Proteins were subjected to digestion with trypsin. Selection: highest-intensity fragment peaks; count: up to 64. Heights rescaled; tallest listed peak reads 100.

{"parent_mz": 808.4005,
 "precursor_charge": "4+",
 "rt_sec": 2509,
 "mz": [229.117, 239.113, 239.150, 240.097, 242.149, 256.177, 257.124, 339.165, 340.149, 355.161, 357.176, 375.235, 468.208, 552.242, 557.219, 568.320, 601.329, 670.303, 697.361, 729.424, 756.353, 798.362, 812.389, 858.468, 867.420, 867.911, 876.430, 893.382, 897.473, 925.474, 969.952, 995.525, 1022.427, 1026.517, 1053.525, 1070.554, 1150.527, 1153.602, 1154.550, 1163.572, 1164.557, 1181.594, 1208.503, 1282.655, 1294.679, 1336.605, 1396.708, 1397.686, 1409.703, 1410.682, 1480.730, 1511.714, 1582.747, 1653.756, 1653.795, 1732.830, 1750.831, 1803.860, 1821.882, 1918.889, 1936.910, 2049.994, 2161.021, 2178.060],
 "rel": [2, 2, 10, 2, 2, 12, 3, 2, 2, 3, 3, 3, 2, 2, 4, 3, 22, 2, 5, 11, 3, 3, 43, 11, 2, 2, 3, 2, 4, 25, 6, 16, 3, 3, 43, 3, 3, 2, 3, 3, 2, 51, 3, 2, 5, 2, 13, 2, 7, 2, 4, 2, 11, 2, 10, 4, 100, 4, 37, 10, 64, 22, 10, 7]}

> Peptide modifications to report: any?
No, none to report.

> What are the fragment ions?
1750.831 y15
1936.910 y17
1181.594 b10
1053.525 b9
812.389 b7
1821.882 y16
925.474 b8
2049.994 b19
601.329 y5
995.525 y8
1396.708 y11
256.177 b2
729.424 y6
1582.747 y13
858.468 y7
1653.795 y14
239.150 b2-17
2161.021 y19-17
1918.889 y17-18
2178.060 y19
1409.703 b12
697.361 b6
1294.679 b11
557.219 PSQED internal
1732.830 y15-18
1480.730 b13
897.473 a8
1803.860 y16-18
568.320 b5
375.235 y3
257.124 QQ internal
355.161 DAPA internal
1163.572 b10-18
357.176 DLQ internal
1153.602 a10
242.149 LQ internal
1511.714 y12
1282.655 y10
229.117 DL internal
867.420 y15-17(2+)
1164.557 b10-17
670.303 PSQEDL internal

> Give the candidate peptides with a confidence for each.
VRPSQEDLQQIDAPAADNTWHEKPELSR (prob. 99%)

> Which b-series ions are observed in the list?
b2, b5, b6, b7, b8, b9, b10, b11, b12, b13 and b19.

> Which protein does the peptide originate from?
DNA ligase (SMACR_00082, A0A8S8ZKB7), residues 175 to 202.

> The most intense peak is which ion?
The signal at m/z 1750.831 corresponds to y15, namely the last 15 residues (PAADNTWHEKPELSR), charge 1+.